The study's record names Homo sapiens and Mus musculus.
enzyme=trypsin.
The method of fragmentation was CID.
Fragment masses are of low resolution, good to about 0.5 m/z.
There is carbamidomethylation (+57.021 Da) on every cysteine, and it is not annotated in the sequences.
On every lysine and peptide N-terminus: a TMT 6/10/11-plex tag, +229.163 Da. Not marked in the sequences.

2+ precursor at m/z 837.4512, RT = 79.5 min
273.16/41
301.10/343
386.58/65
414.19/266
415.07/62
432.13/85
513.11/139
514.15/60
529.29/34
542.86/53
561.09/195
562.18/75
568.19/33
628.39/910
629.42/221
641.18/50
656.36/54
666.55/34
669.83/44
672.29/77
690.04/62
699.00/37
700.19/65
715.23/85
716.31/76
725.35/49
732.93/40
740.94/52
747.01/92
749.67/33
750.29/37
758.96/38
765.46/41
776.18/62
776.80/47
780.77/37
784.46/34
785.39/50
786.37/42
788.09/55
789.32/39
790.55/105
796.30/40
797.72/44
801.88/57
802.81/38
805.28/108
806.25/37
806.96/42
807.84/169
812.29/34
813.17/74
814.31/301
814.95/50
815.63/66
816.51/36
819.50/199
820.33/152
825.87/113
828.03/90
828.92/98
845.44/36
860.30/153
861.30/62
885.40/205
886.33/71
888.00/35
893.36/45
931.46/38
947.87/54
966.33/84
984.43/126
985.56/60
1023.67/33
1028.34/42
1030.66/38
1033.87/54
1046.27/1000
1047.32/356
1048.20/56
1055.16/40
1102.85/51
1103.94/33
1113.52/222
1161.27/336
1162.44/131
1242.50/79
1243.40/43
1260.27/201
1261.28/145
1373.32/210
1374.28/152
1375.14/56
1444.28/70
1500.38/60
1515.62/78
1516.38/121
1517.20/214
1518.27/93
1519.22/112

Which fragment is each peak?
  432.13 y(3) +QER
  561.09 y(4) +E
  690.04 y(5) +E
  860.30 y(7) +AV
  1046.27 y(9) +SV
  1161.27 y(10) +D
  1260.27 y(11) +V
  1373.32 y(12) +I
  301.10 b(1) +A
  414.19 b(2) +I
  513.11 b(3) +V
  628.39 b(4) +D
  715.23 b(5) +S
  814.31 b(6) +V
  885.40 b(7) +A
  984.43 b(8) +V
  1113.52 b(9) +E
  1028.34 y(9)-H2O
  796.30 b(6)-H2O
  966.33 b(8)-H2O
  273.16 a(1)
  514.15 b(3) M+1
  562.18 y(4) M+1
  629.42 b(4) M+1
  861.30 y(7) M+1
  886.33 b(7) M+1
  985.56 b(8) M+1
  1047.32 y(9) M+1
  1162.44 y(10) M+1
  1261.28 y(11) M+1
  1374.28 y(12) M+1

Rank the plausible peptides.
AIVDSVAVEEQER, firm

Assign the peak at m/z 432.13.
m/z 432.13, ion y(3), the last 3 residues (QER), charge 1+.

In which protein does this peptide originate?
Protein EFR3 homolog B (EFR3B, Q9Y2G0, Homo sapiens), residues 729 to 741 (other genes whose proteins hold it: 1).

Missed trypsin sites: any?
No.

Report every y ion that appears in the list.
y3, y4, y5, y7, y9, y10, y11 and y12.